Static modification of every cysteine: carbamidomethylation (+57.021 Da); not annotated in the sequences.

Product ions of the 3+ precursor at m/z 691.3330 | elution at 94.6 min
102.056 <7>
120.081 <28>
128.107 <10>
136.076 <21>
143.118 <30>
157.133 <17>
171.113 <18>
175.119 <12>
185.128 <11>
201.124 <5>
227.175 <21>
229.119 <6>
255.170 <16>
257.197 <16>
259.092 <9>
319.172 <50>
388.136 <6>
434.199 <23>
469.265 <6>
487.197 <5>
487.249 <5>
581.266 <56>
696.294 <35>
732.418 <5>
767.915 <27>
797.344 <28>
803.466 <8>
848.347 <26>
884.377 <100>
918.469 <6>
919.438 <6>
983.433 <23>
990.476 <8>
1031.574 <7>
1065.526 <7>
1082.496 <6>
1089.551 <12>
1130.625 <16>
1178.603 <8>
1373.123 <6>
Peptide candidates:
  GILGYVEEEVVSTDFN(+0.98)GSR, 99%
Modified residues: deamidation on N16 | Formula: C90H138N22O34 | Calculated mass: 2070.9746 Da | Error: +1.2 ppm | Matched intensity: 71% | Backbone bonds with an ion: 10 of 18 | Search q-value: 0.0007 | Organism: Drosophila melanogaster | Neutral mass: 2070.977 Da | Order not shown by the fragments: G1-I2, L3-E9, G17-S18
Assignments:
102.056 <7> (immonium E)
120.081 <28> (immonium F)
128.107 <10> (unassigned)
136.076 <21> (immonium Y)
143.118 <30> (a2+)
157.133 <17> (unassigned)
171.113 <18> (b2+)
175.119 <12> (y1+)
185.128 <11> (unassigned)
201.124 <5> (int VE-CO)
227.175 <21> (int IL)
229.119 <6> (int VE)
255.170 <16> (unassigned)
257.197 <16> (unassigned)
259.092 <9> (int EE)
319.172 <50> (y3+)
388.136 <6> (int EEE)
434.199 <23> (y4+)
469.265 <6> (unassigned)
487.197 <5> (unassigned)
487.249 <5> (unassigned)
581.266 <56> (y5+)
696.294 <35> (y6+)
732.418 <5> (unassigned)
767.915 <27> (unassigned)
797.344 <28> (y7+)
803.466 <8> (unassigned)
848.347 <26> (unassigned)
884.377 <100> (y8+)
918.469 <6> (unassigned)
919.438 <6> (unassigned)
983.433 <23> (y9+)
990.476 <8> (b9+)
1031.574 <7> (unassigned)
1065.526 <7> (unassigned)
1082.496 <6> (y10+)
1089.551 <12> (b10+)
1130.625 <16> (unassigned)
1178.603 <8> (unassigned)
1373.123 <6> (unassigned)

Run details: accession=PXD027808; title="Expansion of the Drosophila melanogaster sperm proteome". Species sampled: Drosophila melanogaster. Recorded for this sample: strain: w1118; material: sperm from seminal vesicles; time: 7 days old; medium: cornmeal medium. The protease here was trypsin. The instrument used was Q Exactive.